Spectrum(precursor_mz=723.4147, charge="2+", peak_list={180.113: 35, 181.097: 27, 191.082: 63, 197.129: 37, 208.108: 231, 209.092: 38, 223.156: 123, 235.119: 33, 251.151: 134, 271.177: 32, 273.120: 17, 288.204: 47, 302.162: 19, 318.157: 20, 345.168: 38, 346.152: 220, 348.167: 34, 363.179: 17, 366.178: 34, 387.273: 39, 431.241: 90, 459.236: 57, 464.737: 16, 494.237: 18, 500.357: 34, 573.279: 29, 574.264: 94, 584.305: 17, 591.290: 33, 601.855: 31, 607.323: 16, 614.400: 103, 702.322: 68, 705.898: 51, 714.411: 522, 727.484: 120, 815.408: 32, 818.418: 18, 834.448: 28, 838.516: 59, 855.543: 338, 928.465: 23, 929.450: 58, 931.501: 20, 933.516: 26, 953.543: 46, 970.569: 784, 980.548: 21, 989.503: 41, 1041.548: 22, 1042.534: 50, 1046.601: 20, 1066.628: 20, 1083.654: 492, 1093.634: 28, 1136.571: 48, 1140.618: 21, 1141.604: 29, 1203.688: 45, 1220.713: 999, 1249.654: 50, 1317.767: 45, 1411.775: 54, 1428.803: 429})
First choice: QPHLDQLNLVLR (confidence 99%)
Precursor error: -0.1 ppm | Bonds covered: 10 of 11 | Observed mass: 1444.815 Da | Peptide ends: one end was not made by the enzyme
Peak annotations:
b2-18: 208.108
b2-17: 209.092
int HL-28: 223.156
int PH: 235.119
int HL: 251.151
y2-17: 271.177
y2: 288.204
b3-18: 345.168
b3-17: 346.152
b3: 363.179
int HLD: 366.178
y3: 387.273
b4-17: 459.236
b8-18^2: 464.737
int HLDQ: 494.237
y4: 500.357
b5-18: 573.279
b5-17: 574.264
b5: 591.290
y10-18^2: 601.855
y5: 614.400
b6-17: 702.322
precursor-18^2: 714.411
y6: 727.484
b7-17: 815.408
y7-17: 838.516
y7: 855.543
b8-18: 928.465
b8-17: 929.450
y8-17: 953.543
y8: 970.569
b9-18: 1041.548
b9-17: 1042.534
y9-17: 1066.628
y9: 1083.654
b10-18: 1140.618
b10-17: 1141.604
y10-17: 1203.688
y10: 1220.713
y11: 1317.767

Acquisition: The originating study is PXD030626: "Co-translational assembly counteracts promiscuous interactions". Sample: Saccharomyces cerevisiae. The sample: material: affinity pull-down eluate. The peptides result from digestion with trypsin. MS/MS acquired on Orbitrap Fusion Lumos. Multiply charged fragments may be listed at their singly charged m/z, since the data were charge-deconvoluted.